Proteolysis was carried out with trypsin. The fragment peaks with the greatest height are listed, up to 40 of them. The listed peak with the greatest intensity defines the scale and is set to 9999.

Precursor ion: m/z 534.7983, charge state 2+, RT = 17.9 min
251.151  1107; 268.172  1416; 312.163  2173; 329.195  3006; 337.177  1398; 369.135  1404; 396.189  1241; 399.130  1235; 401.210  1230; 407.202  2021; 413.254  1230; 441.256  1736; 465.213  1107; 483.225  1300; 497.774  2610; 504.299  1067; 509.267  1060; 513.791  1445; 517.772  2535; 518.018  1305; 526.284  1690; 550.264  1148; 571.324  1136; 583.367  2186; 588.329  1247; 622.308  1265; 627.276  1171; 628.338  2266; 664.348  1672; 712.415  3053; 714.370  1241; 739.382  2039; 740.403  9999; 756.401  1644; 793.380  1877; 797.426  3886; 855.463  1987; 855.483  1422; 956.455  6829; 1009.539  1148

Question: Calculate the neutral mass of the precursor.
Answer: Mass (neutral) 1067.582 Da, computed as (m/z − 1.00728) × 2.

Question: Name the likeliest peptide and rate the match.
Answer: [+57.0215]-RVQGLEGPR
Confidence: 85%

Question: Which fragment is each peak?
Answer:
y(3): 329.20
y(5): 571.32
y(6): 628.34
y(7): 756.40
y(8): 855.46
b(3): 441.26
b(6): 740.40
b(7): 797.43
y(3)-17: 312.16
y(7)-17: 739.38
p-17^2+: 526.28

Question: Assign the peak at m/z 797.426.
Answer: Identity of m/z 797.426: b(7) - the first 7 residues (RVQGLEG), charge 1+.

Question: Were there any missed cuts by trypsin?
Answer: Yes: after R1 (1 in all).

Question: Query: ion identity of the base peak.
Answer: The annotation at m/z 740.403 is b(6), which stands for the first 6 residues (RVQGLE), charge 1+.

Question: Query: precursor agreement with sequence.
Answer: m/z calculated: 534.7991. Resulting error: -1.4 ppm.